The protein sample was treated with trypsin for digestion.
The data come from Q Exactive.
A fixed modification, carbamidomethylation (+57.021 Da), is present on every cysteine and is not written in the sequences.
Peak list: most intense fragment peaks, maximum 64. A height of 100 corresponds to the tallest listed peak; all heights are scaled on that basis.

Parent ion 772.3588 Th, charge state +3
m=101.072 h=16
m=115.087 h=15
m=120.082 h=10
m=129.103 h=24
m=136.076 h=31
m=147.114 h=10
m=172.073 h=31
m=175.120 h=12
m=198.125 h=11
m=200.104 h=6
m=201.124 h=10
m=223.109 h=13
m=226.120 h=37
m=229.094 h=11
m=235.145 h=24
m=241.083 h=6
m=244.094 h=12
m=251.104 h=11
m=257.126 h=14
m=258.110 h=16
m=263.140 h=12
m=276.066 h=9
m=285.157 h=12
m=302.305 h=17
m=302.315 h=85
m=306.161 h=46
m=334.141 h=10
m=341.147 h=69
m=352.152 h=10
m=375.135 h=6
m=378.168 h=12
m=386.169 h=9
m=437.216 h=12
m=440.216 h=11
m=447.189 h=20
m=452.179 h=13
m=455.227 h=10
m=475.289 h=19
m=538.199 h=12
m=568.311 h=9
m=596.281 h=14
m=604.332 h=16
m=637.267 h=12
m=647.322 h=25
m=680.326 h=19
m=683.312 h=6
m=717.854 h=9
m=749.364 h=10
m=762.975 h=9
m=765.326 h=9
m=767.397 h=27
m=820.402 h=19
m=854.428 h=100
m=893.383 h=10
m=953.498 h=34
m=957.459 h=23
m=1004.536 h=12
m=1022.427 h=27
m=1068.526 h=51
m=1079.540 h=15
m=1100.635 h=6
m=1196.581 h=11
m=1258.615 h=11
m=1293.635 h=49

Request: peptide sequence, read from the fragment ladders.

The precursor appears at m/z 772.3588 with charge 3+; its neutral mass is 2314.055 Da.

y ladder from the C-terminus, baseline water + proton = 19.018:
y1 147.114: +128.096 = K
y(n) 475.289: +328.175 = an unassigned stretch
y(n) 604.332: +129.043 = E
y(n) 767.397: +163.065 = Y
y(n) 854.428: +87.031 = S
y(n) 953.498: +99.070 = V
y(n) 1068.526: +115.028 = D
y(n) 1196.581: +128.055 = Q
y(n) 1293.635: +97.054 = P
Beyond the last y ion, up to the whole peptide (MH+): 1021.43 = an unassigned stretch

b ions, from the N-terminus, starting at a proton (1.007):
b2 263.140: +262.133 = a gap, perhaps V + Y
b3 378.168: +115.028 = D
b4 538.199: +160.031 = C(+57.02)
b5 637.267: +99.068 = V
b(n) 765.326: +128.059 = a gap, perhaps Q, or A + G
b(n) 893.383: +128.057 = Q
b(n) 1022.427: +129.044 = E

Partial sequence: [262.133]DCV[128.059]QEPQDVSYE[328.175]K.

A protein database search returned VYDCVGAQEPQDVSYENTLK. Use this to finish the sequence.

- VY: calculated 262.132, observed 262.133
- GA: calculated 128.059, observed 128.059
- NTL: calculated 328.175, observed 328.175
Peptide mass: 2314.042 Da (calculated).

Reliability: confident, 99%
Marked peaks:
147.11: y1
475.29: y4
604.33: y5
767.40: y6
854.43: y7
953.50: y8
1068.53: y9
1196.58: y10
1293.64: y11
647.32: y11(2+)
263.14: b2
378.17: b3
538.20: b4
637.27: b5
765.33: b7
893.38: b8
1022.43: b9
129.10: y1-H2O
235.15: a2
257.13: int GAQ
341.15: int PQD
375.14: int DCV
386.17: int GAQE
440.22: int PQDV
101.07: Q immonium
136.08: Y immonium